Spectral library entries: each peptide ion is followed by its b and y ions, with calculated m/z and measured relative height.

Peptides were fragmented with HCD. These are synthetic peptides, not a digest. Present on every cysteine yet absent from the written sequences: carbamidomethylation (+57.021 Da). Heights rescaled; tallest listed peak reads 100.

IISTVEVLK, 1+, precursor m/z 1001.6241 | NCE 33
147.113 ... 24 [y1], 227.175 ... 54 [b2], 260.197 ... 41 [y2], 314.207 ... 21 [b3], 359.265 ... 60 [y3]
415.255 ... 26 [b4], 488.308 ... 81 [y4], 514.324 ... 43 [b5], 587.376 ... 27 [y5], 643.366 ... 100 [b6]
688.424 ... 23 [y6], 742.435 ... 51 [b7], 775.456 ... 56 [y7], 855.519 ... 15 [b8], 888.540 ... 7 [y8]

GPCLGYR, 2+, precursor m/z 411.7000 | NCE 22
155.081 ... 29 [b2], 175.119 ... 18 [y1], 315.112 ... 61 [b3], 334.663 ... 17 [y5++], 338.182 ... 9 [y2]
383.189 ... 68 [y6++], 395.204 ... 99 [y3], 428.196 ... 13 [b4], 485.218 ... 2 [b5], 508.288 ... 80 [y4]
648.281 ... 2 [b6], 668.318 ... 100 [y5]

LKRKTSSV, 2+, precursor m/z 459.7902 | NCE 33
118.086 ... 23 [y1], 205.118 ... 54 [y2], 357.735 ... 31 [b6++], 398.287 ... 13 [b3], 401.251 ... 100 [b7++]
403.248 ... 37 [y7++], 526.382 ... 19 [b4], 627.430 ... 15 [b5], 677.394 ... 38 [y6], 714.462 ... 13 [b6]
801.494 ... 13 [b7], 805.489 ... 21 [y7]

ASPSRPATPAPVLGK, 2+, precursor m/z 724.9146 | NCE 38
147.113 ... 29 [y1], 159.076 ... 7 [b2], 204.134 ... 86 [y2], 256.129 ... 4 [b3], 317.218 ... 58 [y3]
416.287 ... 4 [y4], 433.230 ... 9 [b9++], 468.749 ... 15 [b10++], 499.262 ... 15 [b5], 513.340 ... 26 [y5]
517.275 ... 15 [b11++], 645.880 ... 5 [y13++], 667.352 ... 4 [b7], 681.429 ... 7 [y7], 689.396 ... 2 [y14++]
768.400 ... 26 [b8], 865.453 ... 10 [b9], 936.490 ... 100 [b10], 950.567 ... 6 [y10], 1132.611 ... 30 [b12]
1245.695 ... 12 [b13], 1290.753 ... 4 [y13], 1302.716 ... 8 [b14]